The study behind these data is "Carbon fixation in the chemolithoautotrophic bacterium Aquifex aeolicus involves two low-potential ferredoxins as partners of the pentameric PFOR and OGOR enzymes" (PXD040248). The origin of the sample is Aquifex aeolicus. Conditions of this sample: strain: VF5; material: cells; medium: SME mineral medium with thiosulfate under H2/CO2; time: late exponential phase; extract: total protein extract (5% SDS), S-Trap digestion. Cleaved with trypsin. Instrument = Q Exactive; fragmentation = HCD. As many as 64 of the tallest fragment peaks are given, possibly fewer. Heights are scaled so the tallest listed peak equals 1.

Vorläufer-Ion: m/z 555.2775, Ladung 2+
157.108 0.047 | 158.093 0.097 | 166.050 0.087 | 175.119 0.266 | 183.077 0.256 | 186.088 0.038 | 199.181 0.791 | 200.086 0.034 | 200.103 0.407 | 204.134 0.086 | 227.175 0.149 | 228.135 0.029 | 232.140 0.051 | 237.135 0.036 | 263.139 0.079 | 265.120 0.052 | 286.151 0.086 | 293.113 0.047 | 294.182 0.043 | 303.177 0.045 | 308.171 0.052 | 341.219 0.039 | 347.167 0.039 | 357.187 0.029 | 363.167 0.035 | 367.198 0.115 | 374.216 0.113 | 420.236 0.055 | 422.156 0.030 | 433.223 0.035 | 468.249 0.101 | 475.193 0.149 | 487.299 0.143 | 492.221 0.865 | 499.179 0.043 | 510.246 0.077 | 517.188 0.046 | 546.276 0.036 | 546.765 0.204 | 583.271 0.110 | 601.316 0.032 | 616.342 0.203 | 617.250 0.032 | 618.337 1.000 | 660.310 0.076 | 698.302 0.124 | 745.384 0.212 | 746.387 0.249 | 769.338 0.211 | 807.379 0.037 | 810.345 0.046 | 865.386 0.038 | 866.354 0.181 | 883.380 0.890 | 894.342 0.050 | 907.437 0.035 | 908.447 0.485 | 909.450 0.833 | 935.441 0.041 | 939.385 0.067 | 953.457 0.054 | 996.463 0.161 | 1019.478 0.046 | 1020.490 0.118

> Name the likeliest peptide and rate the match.
IINADDTYGK
Reliability: confident

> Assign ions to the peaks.
a2 at 199.181, y2 at 204.134, b2 at 227.175, b3 at 341.219, y3 at 367.198, y4 at 468.249, parent-H2O^2 at 546.276, parent-NH3^2 at 546.765, y5 at 583.271, y6 at 698.302, y7 at 769.338, y8-NH3 at 866.354, y8 at 883.380, y9 at 996.463
Another precursor seems to contribute: AQYEEIAQR/2 at m/z 554.28, with y1 at 175.119, b2 at 200.103, y2 at 303.177, b3 at 363.167, y3 at 374.216, y4 at 487.299, y5 at 616.342, y6 at 745.384, y7 at 908.447